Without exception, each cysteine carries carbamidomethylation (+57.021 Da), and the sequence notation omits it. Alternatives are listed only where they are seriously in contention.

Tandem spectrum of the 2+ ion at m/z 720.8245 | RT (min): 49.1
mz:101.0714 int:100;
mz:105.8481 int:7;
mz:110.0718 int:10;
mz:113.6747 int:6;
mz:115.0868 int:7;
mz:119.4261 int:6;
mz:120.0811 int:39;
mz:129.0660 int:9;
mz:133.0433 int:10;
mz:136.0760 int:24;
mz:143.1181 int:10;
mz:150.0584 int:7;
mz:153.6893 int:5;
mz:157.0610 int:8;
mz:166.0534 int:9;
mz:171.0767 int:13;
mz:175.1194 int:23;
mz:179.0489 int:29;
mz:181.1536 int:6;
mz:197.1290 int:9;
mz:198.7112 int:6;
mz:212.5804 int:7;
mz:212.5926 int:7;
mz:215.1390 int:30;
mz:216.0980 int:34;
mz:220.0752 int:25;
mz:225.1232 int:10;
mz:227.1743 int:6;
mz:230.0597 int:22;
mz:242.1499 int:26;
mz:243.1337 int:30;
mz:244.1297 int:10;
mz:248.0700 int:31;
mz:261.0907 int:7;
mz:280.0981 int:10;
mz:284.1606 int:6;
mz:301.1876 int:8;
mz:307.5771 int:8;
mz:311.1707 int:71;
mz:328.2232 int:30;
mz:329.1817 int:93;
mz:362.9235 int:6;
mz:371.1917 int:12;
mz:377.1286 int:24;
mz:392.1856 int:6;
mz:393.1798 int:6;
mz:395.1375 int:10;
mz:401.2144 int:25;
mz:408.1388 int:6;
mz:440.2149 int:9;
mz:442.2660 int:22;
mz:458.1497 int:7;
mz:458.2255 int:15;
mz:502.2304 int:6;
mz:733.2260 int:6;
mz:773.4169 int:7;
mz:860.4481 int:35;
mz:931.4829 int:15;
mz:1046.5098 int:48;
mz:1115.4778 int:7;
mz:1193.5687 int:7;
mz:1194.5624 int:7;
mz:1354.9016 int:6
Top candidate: CSFDASGTLTPER [0.99]
Chemical formula: C59H93N17O23S
Share of listed intensity explained: 33%
Cleavages seen: 7 of 12
Source protein: Olfactomedin-like protein 3 (OLFML3, Q9NRN5)
Protein positions: 347-359
Taxon: Homo sapiens
Neutral mass: 1439.634 Da
Ion assignments:
120.0811: immonium F
133.0433: a1
175.1194: y1
216.0980: internal-ASG
220.0752: a2
230.0597: b2-H2O
248.0700: b2
377.1286: b3-H2O
395.1375: b3
401.2144: y3
773.4169: y7
860.4481: y8
931.4829: y9
1046.5098: y10
1193.5687: y11
1194.5624: y11 iso1

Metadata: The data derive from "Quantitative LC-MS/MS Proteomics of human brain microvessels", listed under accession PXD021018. Source species: Homo sapiens. Conditions of this sample: material: brain microvessels; extract: tryptic peptides (FASP). The protease used was trypsin. Which instrument and fragmentation? Q Exactive HF and HCD.